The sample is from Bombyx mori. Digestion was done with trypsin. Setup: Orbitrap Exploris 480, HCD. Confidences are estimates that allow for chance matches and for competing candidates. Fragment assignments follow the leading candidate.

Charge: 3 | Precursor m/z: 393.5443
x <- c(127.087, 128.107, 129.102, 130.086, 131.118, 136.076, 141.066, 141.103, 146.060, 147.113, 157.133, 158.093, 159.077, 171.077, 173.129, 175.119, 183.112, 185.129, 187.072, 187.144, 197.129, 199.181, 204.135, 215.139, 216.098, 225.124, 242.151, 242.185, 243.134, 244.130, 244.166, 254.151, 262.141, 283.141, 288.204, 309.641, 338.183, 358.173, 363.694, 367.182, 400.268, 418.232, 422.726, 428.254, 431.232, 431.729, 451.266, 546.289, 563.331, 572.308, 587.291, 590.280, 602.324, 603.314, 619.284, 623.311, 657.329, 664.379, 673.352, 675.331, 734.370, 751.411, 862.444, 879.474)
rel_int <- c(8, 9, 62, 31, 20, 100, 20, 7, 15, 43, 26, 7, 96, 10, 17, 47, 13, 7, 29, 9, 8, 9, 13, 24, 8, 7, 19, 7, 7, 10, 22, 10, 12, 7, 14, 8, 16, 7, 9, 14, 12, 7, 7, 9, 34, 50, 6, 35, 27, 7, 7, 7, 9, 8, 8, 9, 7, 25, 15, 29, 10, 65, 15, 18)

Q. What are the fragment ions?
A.
147.11 → y1
244.17 → y2
400.27 → y3
563.33 → y4
664.38 → y5
751.41 → y6
879.47 → y7
187.07 → b2
129.10 → y1-H2O
130.09 → y1-NH3
862.44 → y7-NH3
431.23 → y7-H2O^2+
431.73 → y7-NH3^2+
159.08 → a2
157.13 → internal AI-CO
185.13 → internal AI
216.10 → internal QS
242.15 → internal IQ
136.08 → imm(Y)

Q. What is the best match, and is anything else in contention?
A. DAIQSTYRPK - 99%

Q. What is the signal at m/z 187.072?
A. Assignment for m/z 187.072: b2, i.e. the first 2 residues (DA), charge 1+.